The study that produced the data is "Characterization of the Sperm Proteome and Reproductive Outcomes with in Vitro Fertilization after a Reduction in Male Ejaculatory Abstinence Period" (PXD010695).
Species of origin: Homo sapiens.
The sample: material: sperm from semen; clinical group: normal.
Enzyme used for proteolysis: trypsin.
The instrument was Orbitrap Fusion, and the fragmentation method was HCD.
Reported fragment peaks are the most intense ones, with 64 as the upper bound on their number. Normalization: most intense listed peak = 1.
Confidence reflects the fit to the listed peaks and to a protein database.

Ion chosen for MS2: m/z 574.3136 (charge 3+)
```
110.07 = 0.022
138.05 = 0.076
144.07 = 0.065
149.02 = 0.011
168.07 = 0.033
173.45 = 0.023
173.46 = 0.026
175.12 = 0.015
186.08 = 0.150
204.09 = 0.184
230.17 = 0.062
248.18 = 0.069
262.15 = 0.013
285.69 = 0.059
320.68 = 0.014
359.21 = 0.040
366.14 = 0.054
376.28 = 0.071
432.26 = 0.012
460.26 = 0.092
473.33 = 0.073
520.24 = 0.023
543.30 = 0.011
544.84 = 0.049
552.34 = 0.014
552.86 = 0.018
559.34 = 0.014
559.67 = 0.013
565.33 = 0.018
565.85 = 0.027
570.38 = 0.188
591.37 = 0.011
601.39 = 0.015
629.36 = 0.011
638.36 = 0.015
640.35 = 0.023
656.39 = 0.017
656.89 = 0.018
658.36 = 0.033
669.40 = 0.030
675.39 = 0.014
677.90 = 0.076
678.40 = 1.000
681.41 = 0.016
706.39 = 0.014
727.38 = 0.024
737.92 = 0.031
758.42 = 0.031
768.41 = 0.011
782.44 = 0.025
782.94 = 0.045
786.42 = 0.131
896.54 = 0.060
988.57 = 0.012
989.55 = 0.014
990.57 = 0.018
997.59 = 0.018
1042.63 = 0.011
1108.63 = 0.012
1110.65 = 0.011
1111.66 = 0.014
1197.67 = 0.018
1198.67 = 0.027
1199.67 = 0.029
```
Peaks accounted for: HexNAc fragment oxonium at 138.05; HexNAc fragment oxonium at 144.07; HexNAc-2H2O oxonium at 168.07; HexNAc-H2O oxonium at 186.08; HexNAc oxonium at 204.09; intact tag at 230.17; y3++ at 285.69; b1 at 359.21; HexHexNAc oxonium at 366.14; y1 at 376.28; a2 at 432.26; b2 at 460.26; y2 at 473.33; y3 at 570.38; b4-H2O at 640.35; b4 at 658.36; Y0++ at 678.40; y4-NH3 at 681.41; a5 at 758.42; b5-H2O at 768.41; b5 at 786.42; y6 at 896.54; y7 at 997.59
Rank 1: (+229.16)-ETPTQPPK(+229.16) plus O-linked sugar of composition HexNAc1Hex1 (+365.132 Da), site not determined, 0.90
Observed mass: 1719.919 Da